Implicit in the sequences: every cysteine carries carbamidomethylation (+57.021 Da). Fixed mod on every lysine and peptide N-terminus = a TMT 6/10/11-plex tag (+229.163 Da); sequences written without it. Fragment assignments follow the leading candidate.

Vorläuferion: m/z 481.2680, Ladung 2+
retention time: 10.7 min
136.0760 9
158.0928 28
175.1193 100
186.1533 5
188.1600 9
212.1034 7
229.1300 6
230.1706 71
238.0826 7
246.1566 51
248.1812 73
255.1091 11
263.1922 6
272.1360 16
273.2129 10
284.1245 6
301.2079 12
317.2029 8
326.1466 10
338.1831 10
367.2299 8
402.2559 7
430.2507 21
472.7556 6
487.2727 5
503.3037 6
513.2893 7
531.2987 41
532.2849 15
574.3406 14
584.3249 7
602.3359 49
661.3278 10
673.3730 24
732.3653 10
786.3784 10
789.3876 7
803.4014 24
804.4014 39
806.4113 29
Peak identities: 158.09 is y1-17, 175.12 is y1, 230.17 is tag ion, 272.14 is y2-17, 273.21 is a1, 301.21 is b1, 402.26 is a2, 430.25 is b2, 472.76 is precursor-17^2, 503.30 is a3, 513.29 is b3-18, 531.30 is b3, 532.28 is y5, 574.34 is a4, 584.32 is b4-18, 602.34 is b4, 661.33 is y6, 673.37 is b5
Assignment: AETAANR
Chance of being right: 0.99
Modifications: only the fixed ones
Error: +2.4 ppm
Matched intensity: 56%
Neutral mass: 960.521 Da

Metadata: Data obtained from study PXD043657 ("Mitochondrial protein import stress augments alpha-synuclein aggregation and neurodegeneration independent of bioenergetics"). Sample source (organism): Mus musculus. Sample conditions: material: spinal cord, Triton X-100 insoluble fraction; extract: 0.5% Triton X-100 insoluble fraction. Digestion of the proteins employed trypsin. The measurements were made on Orbitrap Fusion Lumos.